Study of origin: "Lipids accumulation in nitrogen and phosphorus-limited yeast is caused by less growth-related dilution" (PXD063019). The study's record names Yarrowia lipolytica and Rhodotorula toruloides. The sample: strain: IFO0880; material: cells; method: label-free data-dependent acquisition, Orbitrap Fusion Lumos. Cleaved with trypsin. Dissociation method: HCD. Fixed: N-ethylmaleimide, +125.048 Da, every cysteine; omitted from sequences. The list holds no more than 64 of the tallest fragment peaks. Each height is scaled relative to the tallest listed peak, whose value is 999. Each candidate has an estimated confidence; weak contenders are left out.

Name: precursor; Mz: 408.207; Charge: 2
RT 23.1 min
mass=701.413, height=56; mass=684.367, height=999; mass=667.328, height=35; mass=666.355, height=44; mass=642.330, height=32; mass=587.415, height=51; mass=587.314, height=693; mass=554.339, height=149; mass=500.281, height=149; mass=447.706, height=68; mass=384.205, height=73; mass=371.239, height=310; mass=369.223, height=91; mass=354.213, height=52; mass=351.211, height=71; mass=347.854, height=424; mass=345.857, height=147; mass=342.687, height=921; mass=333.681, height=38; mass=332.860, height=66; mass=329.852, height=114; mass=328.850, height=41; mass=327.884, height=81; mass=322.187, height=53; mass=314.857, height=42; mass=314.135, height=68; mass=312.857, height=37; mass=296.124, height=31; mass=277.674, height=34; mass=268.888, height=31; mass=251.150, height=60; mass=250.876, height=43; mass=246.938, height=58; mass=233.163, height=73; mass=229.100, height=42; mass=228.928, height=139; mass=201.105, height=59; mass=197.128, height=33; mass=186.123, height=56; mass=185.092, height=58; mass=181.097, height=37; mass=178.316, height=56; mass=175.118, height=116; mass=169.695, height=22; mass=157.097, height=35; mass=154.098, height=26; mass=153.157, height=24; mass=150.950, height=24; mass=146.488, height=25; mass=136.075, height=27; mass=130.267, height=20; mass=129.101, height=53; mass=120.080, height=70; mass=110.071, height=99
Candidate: MPSEPVR (almost certain, 99%)
Chemical formula: C34H58N10O11S | Explained intensity: 58% | Cleavages seen: 5 of 6 | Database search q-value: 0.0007 | Measured neutral mass: 814.399 Da | Order not fixed by the main ion series: P5-V6
Labelled peaks:
157.10 → internal-PS-CO
175.12 → y1
185.09 → internal-PS
197.13 → internal-PV
201.11 → a2
229.10 → b2
296.12 → internal-PSE-H2O
314.14 → internal-PSE
333.68 → y6-H2O^2
342.69 → y6^2
354.21 → y3-NH3
371.24 → y3
500.28 → y4
587.31 → y5
666.36 → y6-H2O
684.37 → y6